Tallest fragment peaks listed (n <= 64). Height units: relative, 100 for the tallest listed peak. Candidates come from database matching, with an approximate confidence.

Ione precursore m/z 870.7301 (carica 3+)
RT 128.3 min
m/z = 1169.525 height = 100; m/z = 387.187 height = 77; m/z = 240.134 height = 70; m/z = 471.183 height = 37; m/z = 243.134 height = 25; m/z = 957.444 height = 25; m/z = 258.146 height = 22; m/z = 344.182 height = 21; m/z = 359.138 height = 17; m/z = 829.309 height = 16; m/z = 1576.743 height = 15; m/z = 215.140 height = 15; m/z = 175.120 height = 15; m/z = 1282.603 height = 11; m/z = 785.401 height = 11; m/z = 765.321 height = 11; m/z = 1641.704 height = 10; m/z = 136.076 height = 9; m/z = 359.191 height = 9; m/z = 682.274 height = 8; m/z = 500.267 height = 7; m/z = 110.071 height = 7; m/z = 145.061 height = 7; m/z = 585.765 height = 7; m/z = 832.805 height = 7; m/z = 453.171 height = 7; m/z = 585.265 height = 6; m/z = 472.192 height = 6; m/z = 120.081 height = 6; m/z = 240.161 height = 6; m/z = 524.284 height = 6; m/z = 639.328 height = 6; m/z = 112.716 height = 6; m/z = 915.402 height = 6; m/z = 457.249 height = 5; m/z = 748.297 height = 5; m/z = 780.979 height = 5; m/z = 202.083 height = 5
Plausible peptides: {"(carb)-TLEIP(ox)GNSDPNMIPDGDFNSYVR": 0.20, "(carb)-TLEIPGNSDPNM(ox)IPDGDFNSYVR": 0.15}
The doubt is over which residue is modified.
Precursor neutral mass: 2609.168 Da
Marked peaks for the first candidate: 175.120 -> y1, 524.284 -> y4, 785.401 -> y6, 957.444 -> y8, 1169.525 -> y10, 585.265 -> y10^2, 1282.603 -> y11, 145.061 -> b1, 258.146 -> b2, 387.187 -> b3, 500.267 -> b4, 240.134 -> b2-H2O, 359.191 -> a3, 202.083 -> int NS, 215.140 -> int LE-CO, 243.134 -> int LE, 120.081 -> immonium F, 136.076 -> immonium Y, 585.765 -> y10^2+i

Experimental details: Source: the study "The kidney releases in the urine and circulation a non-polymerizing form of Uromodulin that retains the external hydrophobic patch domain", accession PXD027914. Source species: Homo sapiens. Digestion: trypsin. Peptide fragmentation: HCD.